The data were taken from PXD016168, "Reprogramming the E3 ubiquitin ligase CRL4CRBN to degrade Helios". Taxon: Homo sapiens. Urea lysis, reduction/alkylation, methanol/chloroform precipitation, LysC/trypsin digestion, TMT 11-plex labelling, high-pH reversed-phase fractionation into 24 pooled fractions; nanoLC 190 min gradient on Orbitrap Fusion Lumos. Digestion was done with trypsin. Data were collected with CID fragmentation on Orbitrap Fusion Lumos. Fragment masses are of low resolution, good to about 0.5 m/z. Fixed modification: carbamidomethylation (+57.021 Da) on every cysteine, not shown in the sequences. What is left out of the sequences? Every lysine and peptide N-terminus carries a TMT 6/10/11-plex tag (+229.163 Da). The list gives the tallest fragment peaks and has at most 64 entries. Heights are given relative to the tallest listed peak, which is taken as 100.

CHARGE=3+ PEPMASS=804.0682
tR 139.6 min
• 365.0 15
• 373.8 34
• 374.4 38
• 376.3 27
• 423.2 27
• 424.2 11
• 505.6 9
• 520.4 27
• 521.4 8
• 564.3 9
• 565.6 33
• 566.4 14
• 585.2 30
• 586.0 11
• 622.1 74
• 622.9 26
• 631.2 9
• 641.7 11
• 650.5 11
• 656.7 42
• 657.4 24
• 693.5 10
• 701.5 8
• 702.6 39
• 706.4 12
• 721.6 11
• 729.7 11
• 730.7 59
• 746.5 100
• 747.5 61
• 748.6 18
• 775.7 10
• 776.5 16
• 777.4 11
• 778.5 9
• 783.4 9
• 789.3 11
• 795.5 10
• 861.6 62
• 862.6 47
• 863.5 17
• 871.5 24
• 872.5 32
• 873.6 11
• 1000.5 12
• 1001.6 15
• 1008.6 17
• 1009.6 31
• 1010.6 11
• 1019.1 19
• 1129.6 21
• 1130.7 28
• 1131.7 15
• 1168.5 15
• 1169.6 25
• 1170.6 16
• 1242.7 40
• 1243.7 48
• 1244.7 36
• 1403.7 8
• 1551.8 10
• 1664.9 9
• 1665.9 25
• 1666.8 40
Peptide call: EEVNGIEEICFDPEGSK (0.99)
Mods: only the fixed ones
Elemental formula: C98[13C]8H166N22[15N]2O37S
Precursor mass error: +2.2 ppm
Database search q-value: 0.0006
Source protein: Activating transcription factor 7-interacting protein 1 (ATF7IP, Q6VMQ6)
Position in protein: 69-85
Residues the ladder does not order: E1-N4, G5-I6, P13-E14, G15-S16
Fragment annotation: {"746.5": "y5+", "622.1": "b9++", "861.6": "y6+", "747.5": "y5+ iso1", "1242.7": "b9+", "373.8": "y5++", "565.6": "b8++", "872.5": "b13-H2O++", "585.2": "y8++", "376.3": "y1+", "520.4": "y3+", "871.5": "b6+", "1129.6": "b8+", "1008.6": "y7+", "1168.5": "y8+", "1000.5": "b7+", "641.7": "y9++", "775.7": "b11++", "1664.9": "b12+", "521.4": "y3+ iso1", "701.5": "b4+"}